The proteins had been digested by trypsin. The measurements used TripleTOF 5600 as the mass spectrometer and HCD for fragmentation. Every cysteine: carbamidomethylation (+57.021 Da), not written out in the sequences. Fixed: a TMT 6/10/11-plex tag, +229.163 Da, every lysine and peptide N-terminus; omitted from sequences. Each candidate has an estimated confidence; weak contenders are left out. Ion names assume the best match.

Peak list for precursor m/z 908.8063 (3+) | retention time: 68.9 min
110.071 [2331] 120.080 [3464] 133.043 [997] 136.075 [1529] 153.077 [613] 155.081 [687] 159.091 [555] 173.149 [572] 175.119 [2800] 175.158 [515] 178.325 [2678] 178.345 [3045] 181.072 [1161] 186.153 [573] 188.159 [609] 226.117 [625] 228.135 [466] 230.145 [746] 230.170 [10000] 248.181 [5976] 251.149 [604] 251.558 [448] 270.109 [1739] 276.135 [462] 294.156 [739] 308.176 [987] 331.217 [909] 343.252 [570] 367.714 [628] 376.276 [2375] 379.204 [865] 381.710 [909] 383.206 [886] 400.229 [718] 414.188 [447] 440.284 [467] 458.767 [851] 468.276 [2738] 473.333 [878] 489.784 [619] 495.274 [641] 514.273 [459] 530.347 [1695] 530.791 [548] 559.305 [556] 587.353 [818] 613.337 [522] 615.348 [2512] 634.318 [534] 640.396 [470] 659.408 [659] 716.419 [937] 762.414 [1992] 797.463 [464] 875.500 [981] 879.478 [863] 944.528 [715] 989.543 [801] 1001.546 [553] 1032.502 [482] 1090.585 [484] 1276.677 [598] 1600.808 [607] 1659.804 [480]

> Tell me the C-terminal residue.
Lysine, i.e. K.

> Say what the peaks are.
imm(H) = 110.071, imm(F) = 120.080, imm(C(cam)) = 133.043, imm(Y) = 136.075, cleaved tag = 230.170, b3^2 = 308.176, b1 = 331.217, y1 = 376.276, b4^2 = 381.710, a2 = 440.284, b2 = 468.276, y2 = 473.333, b6^2 = 495.274, y3 = 530.347, b7^2 = 530.791, b8^2 = 559.305, a3 = 587.353, b3 = 615.348, y5 = 716.419, b4 = 762.414, b5 = 875.500, y6 = 879.478, b6 = 989.543, b12-18 = 1600.808

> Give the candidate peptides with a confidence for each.
1) THFFLNAGNLCNLNYGEGPK	secure, 99%

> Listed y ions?
y1, y2, y3, y5 and y6.

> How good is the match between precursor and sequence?
The deviation from the calculated m/z of 908.8038 is +2.8 ppm.

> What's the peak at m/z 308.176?
The peak at m/z 308.176 comes from b3^2, that is, the first 3 residues (THF), charge 2+.

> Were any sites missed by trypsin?
No missed sites.